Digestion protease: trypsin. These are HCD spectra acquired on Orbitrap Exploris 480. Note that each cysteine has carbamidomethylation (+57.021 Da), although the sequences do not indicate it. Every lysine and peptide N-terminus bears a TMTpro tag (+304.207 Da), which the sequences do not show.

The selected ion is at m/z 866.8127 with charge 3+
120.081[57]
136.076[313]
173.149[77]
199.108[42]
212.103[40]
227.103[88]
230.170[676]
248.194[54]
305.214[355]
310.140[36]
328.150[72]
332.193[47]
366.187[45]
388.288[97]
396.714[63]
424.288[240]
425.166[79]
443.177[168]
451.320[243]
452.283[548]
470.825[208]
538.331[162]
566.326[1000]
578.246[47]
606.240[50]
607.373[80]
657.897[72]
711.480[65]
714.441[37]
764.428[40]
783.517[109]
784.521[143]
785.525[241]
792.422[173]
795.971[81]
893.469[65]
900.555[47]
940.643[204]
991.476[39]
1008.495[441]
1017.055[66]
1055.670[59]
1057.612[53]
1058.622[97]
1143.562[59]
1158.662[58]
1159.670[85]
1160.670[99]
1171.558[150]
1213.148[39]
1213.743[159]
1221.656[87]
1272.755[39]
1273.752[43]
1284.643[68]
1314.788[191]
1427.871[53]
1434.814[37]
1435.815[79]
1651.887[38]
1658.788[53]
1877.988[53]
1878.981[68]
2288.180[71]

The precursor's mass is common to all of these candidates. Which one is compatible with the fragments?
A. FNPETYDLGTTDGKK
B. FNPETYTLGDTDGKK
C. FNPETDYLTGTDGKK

C - FNPETDYLTGTDGKK. Matched b and y ions stand at 16 for A, 10 for B and 20 for C.

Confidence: almost certain
Peak assignments: {"y1": 451.320, "y3": 940.643, "y3^2+": 470.825, "y4": 1055.670, "y6": 1213.743, "y6^2+": 607.373, "y7": 1314.788, "y7^2+": 657.897, "y8": 1427.871, "y8^2+": 714.441, "y9^2+": 795.971, "y13^2+": 1017.055, "b1": 452.283, "b2": 566.326, "b4": 792.422, "b5": 893.469, "b6": 1008.495, "b7": 1171.558, "b8": 1284.643, "b12": 1658.788, "b6-NH3": 991.476, "a1": 424.288, "a2": 538.331, "a4": 764.428, "a7": 1143.562, "internal-PE-CO": 199.108, "internal-NP": 212.103, "internal-PE": 227.103, "internal-PET-H2O": 310.140, "internal-PET": 328.150, "internal-PETD": 443.177, "internal-PETDY": 606.240, "imm F": 120.081, "imm Y": 136.076, "cleaved tag": 305.214}